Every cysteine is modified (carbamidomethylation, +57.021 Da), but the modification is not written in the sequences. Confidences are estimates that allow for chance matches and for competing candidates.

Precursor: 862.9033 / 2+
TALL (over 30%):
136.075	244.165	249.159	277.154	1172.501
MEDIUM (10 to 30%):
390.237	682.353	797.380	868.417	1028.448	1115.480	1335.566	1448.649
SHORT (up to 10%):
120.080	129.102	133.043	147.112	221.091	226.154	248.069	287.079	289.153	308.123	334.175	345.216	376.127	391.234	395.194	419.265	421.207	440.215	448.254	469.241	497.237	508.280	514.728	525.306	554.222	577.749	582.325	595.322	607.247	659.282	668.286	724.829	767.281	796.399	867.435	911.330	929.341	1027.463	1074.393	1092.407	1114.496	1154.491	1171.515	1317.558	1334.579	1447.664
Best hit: LYLYGSCAN[Deamidated]SFGFPK (very strong, 99%)
Elemental formula: C81H113N17O23S
Calculated mass: 1723.7916 Da
Explained intensity: 92%
Cleavages seen: 13 of 14
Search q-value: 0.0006
Explained peaks:
120.080: F immonium
129.102: y1-H2O
133.043: C(cam) immonium
136.075: Y immonium
147.112: y1
221.091: internal YG
226.154: y2-H2O
244.165: y2
248.069: internal SC
249.159: a2
277.154: b2
308.123: internal YGS
334.175: internal LYG
376.127: internal GSCA
390.237: b3
391.234: y3
421.207: internal LYGS
440.215: internal YLY
448.254: y4
497.237: internal YLYG
514.728: y9(2+)
577.749: y11-H2O(2+)
595.322: y5
659.282: y12-H2O(2+)
668.286: y12(2+)
682.353: y6
724.829: y13(2+)
797.380: y7
868.417: y8
1028.448: y9
1115.480: y10
1154.491: y11-H2O
1172.501: y11
1334.579: b12
1335.566: y12
1448.649: y13

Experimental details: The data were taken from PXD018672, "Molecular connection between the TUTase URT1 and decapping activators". Source organism: Arabidopsis thaliana. Proteins were cut into peptides with trypsin.